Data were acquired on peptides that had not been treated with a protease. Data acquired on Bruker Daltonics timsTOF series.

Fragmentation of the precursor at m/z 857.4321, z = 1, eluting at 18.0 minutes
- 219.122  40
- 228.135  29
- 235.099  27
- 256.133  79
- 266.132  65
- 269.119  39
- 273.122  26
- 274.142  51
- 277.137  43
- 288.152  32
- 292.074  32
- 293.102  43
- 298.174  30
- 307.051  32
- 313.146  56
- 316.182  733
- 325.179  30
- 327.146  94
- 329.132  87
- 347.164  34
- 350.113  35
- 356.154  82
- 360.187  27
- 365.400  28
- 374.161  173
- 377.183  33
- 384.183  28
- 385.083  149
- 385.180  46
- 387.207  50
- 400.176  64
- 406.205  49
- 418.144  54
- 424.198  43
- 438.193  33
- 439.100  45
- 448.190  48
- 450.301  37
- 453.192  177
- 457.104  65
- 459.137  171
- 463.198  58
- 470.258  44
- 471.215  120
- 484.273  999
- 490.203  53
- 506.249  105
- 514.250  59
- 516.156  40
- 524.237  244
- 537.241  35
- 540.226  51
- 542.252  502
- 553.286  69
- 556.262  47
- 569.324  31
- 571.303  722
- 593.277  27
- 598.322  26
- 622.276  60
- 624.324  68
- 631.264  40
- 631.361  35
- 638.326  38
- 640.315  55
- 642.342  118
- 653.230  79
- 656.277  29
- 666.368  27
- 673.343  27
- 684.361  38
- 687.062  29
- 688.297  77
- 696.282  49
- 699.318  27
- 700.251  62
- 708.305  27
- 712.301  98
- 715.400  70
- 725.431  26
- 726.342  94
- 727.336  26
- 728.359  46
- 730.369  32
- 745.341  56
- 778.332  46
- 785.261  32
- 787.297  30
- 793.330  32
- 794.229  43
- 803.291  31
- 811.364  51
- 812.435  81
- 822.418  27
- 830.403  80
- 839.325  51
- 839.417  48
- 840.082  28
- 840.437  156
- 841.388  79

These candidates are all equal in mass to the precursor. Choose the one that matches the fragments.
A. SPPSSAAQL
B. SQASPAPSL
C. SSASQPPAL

Option: B; peptide: SQASPAPSL.

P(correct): 99%
Assigned peaks: 316.182 = y3 +PSL, 484.273 = y5 +PA, 571.303 = y6 +S, 642.342 = y7 +A, 374.161 = b4, 471.215 = b5 +P, 542.252 = b6 +A, 726.342 = b8 +PS, 298.174 = y3-H2O, 553.286 = y6-H2O, 624.324 = y7-H2O, 356.154 = b4-H2O, 524.237 = b6-H2O, 622.276 = b7-NH3, 514.250 = a6, 839.417 = prec-H2O, 384.183 = int. QASP, 727.336 = b8 M+1